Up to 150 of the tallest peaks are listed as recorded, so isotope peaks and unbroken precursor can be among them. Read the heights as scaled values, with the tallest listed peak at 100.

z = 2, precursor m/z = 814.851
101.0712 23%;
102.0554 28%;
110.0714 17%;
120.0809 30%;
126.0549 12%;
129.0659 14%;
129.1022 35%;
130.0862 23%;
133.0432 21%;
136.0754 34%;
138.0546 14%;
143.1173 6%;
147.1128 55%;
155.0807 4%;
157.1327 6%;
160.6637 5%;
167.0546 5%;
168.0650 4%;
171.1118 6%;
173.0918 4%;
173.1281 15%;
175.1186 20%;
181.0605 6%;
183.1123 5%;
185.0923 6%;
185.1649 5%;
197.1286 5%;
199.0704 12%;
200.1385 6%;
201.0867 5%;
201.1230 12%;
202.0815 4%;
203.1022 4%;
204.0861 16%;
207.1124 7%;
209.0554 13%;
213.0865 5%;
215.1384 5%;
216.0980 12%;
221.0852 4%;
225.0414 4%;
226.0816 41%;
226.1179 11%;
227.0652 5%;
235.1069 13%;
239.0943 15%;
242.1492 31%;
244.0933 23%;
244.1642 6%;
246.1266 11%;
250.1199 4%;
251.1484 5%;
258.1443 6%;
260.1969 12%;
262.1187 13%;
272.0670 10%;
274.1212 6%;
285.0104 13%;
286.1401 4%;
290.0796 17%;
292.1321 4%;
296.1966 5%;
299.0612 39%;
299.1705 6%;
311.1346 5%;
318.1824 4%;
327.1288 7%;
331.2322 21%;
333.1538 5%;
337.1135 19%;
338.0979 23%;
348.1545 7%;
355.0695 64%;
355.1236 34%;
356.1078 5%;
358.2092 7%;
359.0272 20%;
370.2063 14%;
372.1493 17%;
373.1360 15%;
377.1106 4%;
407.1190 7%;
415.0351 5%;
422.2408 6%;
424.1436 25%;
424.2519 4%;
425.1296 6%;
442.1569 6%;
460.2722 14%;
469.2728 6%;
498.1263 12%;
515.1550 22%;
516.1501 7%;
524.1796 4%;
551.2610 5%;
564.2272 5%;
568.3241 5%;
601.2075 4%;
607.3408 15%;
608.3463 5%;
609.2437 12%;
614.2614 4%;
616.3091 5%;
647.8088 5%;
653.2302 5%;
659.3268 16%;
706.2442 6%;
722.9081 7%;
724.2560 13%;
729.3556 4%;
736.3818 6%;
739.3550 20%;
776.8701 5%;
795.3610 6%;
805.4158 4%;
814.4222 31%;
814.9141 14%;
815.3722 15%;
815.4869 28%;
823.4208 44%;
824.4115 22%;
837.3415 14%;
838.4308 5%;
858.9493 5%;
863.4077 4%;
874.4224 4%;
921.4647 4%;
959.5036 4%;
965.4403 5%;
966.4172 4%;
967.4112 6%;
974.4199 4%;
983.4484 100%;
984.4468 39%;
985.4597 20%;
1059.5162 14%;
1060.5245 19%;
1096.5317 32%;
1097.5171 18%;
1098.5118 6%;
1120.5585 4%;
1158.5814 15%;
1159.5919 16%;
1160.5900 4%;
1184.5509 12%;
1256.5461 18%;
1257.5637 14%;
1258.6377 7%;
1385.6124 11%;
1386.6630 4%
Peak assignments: y1 +K (147.1128); y2 +I (260.1969); y3 +A (331.2322); y4 +E (460.2722); y5 +F (607.3408); y6 +E (736.3818); y7 +S (823.4208); y8 +C(cam) (983.4484); y9 +I (1096.5317); y10 +C(cam) (1256.5461); y11 +E (1385.6124); b2 +EN (244.0933); b3 +E (373.1360); y1-H2O (129.1022); y1-NH3 (130.0862); y7-H2O (805.4158); y8-H2O (965.4403); y8-NH3 (966.4172); b2-H2O (226.0816); b2-NH3 (227.0652); b3-H2O (355.1236); b3-NH3 (356.1078); b4-H2O (515.1550); a1 (102.0554); a2 (216.0980); int. FEA (348.1545); int. C(cam)SE (377.1106); int. C(cam)SEF (524.1796); Imm-F (120.0809); Imm-C(cam) (133.0432); y5 13C (608.3463); y8 13C (984.4468)
Putative peptide: ENEC(cam)IC(cam)SEFEAIK
Reliability: confident, 99%
Competing matches: none found
Monoisotopic mass: 1627.6858 Da; Protein match: Dynein axonemal heavy chain 12 (DNAH12, Q6ZR08); Position in protein: 502-514; Protein's organism: Homo sapiens; Residues whose order the peaks leave open: E1-N2

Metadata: The biological source of the sample is Homo sapiens. Digestion of the proteins employed trypsin. Which fragmentation method? HCD.